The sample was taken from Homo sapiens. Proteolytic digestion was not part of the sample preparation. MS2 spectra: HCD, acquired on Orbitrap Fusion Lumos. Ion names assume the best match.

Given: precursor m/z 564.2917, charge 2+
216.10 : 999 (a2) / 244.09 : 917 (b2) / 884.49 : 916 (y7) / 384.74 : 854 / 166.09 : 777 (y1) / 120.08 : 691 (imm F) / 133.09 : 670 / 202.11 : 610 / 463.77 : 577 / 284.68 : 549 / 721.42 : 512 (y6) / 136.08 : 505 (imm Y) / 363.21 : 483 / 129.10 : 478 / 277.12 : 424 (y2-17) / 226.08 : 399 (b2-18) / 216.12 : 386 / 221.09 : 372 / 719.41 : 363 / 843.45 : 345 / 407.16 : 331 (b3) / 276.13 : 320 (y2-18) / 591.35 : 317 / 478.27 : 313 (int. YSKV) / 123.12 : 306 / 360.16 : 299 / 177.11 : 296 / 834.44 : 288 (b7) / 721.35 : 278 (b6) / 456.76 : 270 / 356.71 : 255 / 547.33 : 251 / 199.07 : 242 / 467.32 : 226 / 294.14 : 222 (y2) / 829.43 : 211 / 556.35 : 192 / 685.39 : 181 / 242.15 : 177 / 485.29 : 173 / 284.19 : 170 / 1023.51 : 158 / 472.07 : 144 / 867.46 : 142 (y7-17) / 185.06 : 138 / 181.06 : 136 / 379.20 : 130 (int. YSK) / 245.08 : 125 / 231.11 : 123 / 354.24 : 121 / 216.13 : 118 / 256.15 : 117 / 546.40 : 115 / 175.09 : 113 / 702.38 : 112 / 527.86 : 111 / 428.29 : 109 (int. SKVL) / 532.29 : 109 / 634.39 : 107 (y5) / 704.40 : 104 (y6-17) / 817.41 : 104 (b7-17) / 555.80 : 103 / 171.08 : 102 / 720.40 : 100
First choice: NEYSKVLQF [99%]
Mods: none
Chemical formula: C52H78N12O16
Calculated mass: 1126.5659 Da
Explained intensity: 43%
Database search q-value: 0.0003
From protein: Intermembrane lipid transfer protein VPS13C (VPS13C, Q709C8)
Protein positions: 3250-3258
Organism: Homo sapiens
Observed mass: 1126.569 Da